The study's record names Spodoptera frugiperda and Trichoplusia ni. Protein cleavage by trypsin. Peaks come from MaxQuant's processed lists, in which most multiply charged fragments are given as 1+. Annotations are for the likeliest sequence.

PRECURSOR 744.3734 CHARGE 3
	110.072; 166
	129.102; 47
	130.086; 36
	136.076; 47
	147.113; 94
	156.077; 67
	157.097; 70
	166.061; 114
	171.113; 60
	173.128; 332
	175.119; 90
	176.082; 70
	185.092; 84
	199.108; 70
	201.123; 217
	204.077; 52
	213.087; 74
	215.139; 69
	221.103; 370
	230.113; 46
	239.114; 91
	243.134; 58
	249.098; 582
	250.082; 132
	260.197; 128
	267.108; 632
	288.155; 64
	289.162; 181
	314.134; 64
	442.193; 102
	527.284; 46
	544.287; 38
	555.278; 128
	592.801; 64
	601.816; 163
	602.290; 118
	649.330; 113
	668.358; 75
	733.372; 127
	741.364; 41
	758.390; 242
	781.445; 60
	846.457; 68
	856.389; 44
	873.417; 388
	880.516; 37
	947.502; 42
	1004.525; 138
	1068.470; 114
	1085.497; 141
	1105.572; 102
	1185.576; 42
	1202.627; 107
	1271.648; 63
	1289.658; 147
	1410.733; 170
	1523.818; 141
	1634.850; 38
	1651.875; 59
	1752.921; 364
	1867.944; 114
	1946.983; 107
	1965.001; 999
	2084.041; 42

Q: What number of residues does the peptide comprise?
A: Its length is 19 residues.

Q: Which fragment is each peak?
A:
  175.119 y1 +R
  289.162 y2 +N
  602.290 y5 +PSE
  758.390 y6 +R
  873.417 y7 +D
  1085.497 y9 +PD
  649.330 y11²⁺ +LV
  1410.733 y12 +I
  1523.818 y13 +L
  1651.875 y14 +Q
  1752.921 y15 +T
  1867.944 y16 +D
  1965.001 y17 +P
  267.108 b2 +EH
  741.364 y6-NH3
  856.389 y7-NH3
  1068.470 y9-NH3
  1634.850 y14-NH3
  1946.983 y17-H2O
  2084.041 y18-H2O
  249.098 b2-H2O
  239.114 a2
  157.097 PS-CO internal
  185.092 PS internal
  213.087 PD internal
  230.113 TQ internal
  314.134 PDT internal
  442.193 PDTQ internal
  555.278 PDTQL internal
  668.358 PDTQLI internal
  110.072 immonium H

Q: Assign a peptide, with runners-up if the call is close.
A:
1) EHPDTQLILVPDDRPSENR: near certain

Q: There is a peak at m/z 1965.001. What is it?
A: At m/z 1965.001 the ion is y17, which denotes the last 17 residues (PDTQLILVPDDRPSENR), charge 1+.

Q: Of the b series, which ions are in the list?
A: b2.